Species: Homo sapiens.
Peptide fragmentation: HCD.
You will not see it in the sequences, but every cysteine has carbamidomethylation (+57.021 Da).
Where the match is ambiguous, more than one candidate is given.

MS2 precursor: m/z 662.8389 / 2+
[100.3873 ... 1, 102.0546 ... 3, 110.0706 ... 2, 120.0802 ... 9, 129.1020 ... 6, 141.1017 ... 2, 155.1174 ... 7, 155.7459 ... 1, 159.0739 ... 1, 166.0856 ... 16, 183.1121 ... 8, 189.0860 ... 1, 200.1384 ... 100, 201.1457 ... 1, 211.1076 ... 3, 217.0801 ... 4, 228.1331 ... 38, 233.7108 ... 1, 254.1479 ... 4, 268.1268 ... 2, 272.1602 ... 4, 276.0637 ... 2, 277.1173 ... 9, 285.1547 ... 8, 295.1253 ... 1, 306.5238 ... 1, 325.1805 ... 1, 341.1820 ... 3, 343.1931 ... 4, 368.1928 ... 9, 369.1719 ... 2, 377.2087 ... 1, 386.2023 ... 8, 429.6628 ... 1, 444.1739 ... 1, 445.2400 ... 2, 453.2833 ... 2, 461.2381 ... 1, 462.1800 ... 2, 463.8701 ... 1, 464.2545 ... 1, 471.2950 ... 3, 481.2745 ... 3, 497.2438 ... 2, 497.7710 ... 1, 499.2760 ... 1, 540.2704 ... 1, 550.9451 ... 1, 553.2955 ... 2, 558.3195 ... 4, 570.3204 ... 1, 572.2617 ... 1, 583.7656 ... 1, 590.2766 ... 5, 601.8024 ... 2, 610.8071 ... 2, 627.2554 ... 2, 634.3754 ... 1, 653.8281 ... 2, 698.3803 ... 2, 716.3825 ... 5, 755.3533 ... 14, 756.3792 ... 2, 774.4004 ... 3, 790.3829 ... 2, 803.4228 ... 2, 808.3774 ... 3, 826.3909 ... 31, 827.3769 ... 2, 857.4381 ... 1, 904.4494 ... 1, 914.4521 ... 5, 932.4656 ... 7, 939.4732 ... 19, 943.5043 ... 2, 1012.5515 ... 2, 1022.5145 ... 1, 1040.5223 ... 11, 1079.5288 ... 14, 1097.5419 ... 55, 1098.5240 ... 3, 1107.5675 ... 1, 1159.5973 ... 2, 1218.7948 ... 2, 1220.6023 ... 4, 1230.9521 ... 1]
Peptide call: NLGTIAKSGTSEF
Confidence: almost certain, 99%
PTMs: none
Elemental formula: C57H93N15O21
Bond coverage: 8 of 12
Protein match: Endoplasmin (HSP90B1, P14625)
Labelled peaks: [(102.0546, "immonium E"), (120.0802, "immonium F"), (159.0739, "GT internal"), (166.0856, "y1"), (189.0860, "TS internal"), (200.1384, "a2"), (211.1076, "b2-NH3"), (217.0801, "SE internal"), (228.1331, "b2"), (254.1479, "LGT-H2O internal"), (268.1268, "b3-NH3"), (272.1602, "LGT internal"), (277.1173, "y2-H2O"), (285.1547, "b3"), (295.1253, "y2"), (343.1931, "GTIA internal"), (368.1928, "b4-H2O"), (369.1719, "b4-NH3"), (386.2023, "b4"), (461.2381, "y9-H2O++"), (481.2745, "b5-H2O"), (540.2704, "y11-H2O++"), (553.2955, "b6-NH3"), (570.3204, "b6"), (627.2554, "y6"), (653.8281, "parent-H2O++"), (755.3533, "y7"), (808.3774, "y8-H2O"), (826.3909, "y8"), (939.4732, "y9"), (1022.5145, "y10-H2O"), (1040.5223, "y10"), (1079.5288, "y11-H2O"), (1097.5419, "y11"), (1159.5973, "b12")]